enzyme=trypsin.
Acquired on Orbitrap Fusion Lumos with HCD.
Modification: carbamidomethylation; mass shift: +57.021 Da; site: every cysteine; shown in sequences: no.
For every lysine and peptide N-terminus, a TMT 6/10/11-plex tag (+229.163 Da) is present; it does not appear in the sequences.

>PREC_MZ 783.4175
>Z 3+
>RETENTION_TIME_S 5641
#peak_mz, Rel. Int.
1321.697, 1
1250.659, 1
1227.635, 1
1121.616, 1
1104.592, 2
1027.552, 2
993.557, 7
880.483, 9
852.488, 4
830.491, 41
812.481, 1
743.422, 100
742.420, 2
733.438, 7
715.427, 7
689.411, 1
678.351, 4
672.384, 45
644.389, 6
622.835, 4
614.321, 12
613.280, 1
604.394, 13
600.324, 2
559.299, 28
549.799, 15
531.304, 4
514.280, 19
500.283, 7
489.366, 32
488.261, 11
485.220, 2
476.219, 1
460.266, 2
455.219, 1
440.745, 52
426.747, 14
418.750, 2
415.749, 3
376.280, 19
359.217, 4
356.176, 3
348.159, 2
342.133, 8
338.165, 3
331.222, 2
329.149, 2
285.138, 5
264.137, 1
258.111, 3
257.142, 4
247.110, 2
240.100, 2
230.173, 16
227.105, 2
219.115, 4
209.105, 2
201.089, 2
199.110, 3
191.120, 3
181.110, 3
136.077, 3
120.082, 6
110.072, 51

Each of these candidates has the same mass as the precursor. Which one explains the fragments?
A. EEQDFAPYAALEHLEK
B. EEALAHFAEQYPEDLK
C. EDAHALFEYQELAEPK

EEALAHFAEQYPEDLK, choice B.

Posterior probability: 99%
Fragment assignments:
- 110.072: imm. H
- 120.082: imm. F
- 136.077: imm. Y
- 181.110: internal-AH-CO
- 191.120: internal-FA-CO
- 199.110: internal-PE-CO
- 201.089: internal-EA
- 209.105: internal-AH
- 219.115: internal-FA
- 227.105: internal-PE
- 230.173: intact tag
- 240.100: internal-EQ-H2O
- 257.142: internal-HF-CO
- 258.111: internal-EQ
- 285.138: internal-HF
- 329.149: internal-AEQ
- 331.222: a1
- 342.133: internal-PED
- 348.159: internal-FAE
- 356.176: internal-AHF
- 359.217: b1
- 376.280: y1
- 415.749: y5 2+
- 440.745: b6 2+
- 455.219: internal-PEDL
- 460.266: a2
- 476.219: internal-FAEQ
- 485.220: internal-HFAE
- 488.261: b2
- 489.366: y2
- 514.280: b7 2+
- 531.304: a3
- 549.799: b8 2+
- 559.299: b3
- 604.394: y3
- 614.321: b9 2+
- 644.389: a4
- 672.384: b4
- 678.351: b10 2+
- 715.427: y4-H2O
- 733.438: y4
- 743.422: b5
- 812.481: y5-H2O
- 830.491: y5
- 852.488: a6
- 880.483: b6
- 993.557: y6
- 1027.552: b7
- 1104.592: y7-NH3
- 1121.616: y7
- 1227.635: b9
- 1250.659: y8
- 1321.697: y9